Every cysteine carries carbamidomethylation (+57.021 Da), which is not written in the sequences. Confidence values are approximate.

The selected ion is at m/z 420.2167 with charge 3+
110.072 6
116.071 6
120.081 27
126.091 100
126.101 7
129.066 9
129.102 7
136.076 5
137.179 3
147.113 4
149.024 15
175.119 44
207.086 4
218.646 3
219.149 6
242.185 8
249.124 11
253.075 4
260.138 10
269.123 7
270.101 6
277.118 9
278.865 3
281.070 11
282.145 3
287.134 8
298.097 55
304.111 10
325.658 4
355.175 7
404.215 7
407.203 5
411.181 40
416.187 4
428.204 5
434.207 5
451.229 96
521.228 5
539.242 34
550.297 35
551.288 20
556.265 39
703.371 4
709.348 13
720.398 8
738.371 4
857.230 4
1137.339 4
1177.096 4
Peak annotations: imm H 110.072, imm F 120.081, imm K(ac)-NH3 126.091, y1 175.119, internal FE-CO 249.124, a2 270.101, internal FE 277.118, y2-NH3 287.134, b2 298.097, b5²⁺ 355.175, b3 411.181, y3-NH3 434.207, y3 451.229, b4-H2O 521.228, b4 539.242, y4 550.297, y5-NH3 703.371, b5 709.348, y5 720.398
Possible peptides:
  CHLQK(ac)VFER (prob. 99%)
Modified residues: acetylation on K5
Chemical formula: C55H87N17O15S
Monoisotopic mass: 1257.6288 Da
Matched intensity: 70%
Backbone bonds with an ion: 6 of 8
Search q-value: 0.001
Organism: Mus musculus
Neutral mass: 1257.628 Da
Specificity: one end was not made by the enzyme
Stretches of unproven order: C1-H2, F7-E8

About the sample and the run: This one is from Mus musculus. The study follows how protein lysine acetylation changes during differentiation of mouse 3T3-L1 preadipocytes into mature adipocytes. Cells were sampled at the start of differentiation (day 0), an intermediate stage (day 5) and a terminal stage (day 10) in triplicate, and acetylated peptides were enriched and quantified label-free. The sample: strain: 3T3-L1; material: differentiating adipocyte cells; extract: acetyl-lysine peptide immunoaffinity enrichment. The proteins had been digested by trypsin. Acquired on Q Exactive HF.